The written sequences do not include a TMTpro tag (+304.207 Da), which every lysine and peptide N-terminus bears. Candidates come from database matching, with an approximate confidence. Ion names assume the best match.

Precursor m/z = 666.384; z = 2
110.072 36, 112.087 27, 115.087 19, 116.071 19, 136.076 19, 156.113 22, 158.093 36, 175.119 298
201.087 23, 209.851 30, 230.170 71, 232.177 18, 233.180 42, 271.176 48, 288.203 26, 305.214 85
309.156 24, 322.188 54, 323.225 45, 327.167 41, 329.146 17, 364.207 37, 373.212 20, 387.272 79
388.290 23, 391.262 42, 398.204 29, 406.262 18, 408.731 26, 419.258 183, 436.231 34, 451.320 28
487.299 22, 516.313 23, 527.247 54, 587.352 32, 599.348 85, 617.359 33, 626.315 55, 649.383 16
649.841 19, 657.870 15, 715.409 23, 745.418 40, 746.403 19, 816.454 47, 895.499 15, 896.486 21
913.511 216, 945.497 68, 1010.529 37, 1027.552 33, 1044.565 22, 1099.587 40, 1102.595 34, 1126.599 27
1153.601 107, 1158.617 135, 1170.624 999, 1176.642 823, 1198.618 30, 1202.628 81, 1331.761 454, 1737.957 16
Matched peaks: 175.119 y1 +R | 288.203 y2 +L | 387.272 y3 +V | 587.352 y5 +AE | 715.409 y6 +Q | 408.731 y7^2+ +T | 913.511 y8 +P | 419.258 b1 +N | 516.313 b2 +P | 617.359 b3 +T | 745.418 b4 +Q | 816.454 b5 +A | 945.497 b6 +E | 1044.565 b7 +V | 158.093 y1-17 | 271.176 y2-17 | 895.499 y8-18 | 896.486 y8-17 | 599.348 b3-18 | 391.262 a1 | 657.870 p-17^2+ | 1331.761 p | 309.156 int PTQ-18 | 327.167 int PTQ | 329.146 int QAE | 398.204 int PTQA | 527.247 int PTQAE | 626.315 int PTQAEV | 112.087 imm(R-17) | 305.214 intact tag
Sequence: NPTQAEVLR - 0.99
Modifications: only the fixed ones; Protein: Myosin light chain 3 (MYL3, P08590); Position in protein: 86-94; Taxon: Homo sapiens; Order not shown by the fragments: none

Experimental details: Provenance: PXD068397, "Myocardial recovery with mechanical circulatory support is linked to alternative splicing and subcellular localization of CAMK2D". The sample is from Homo sapiens. Protease: trypsin. For these measurements the instrument was Q Exactive HF-X. Where isotope peaks gave a fragment's charge, it was converted to its singly charged m/z.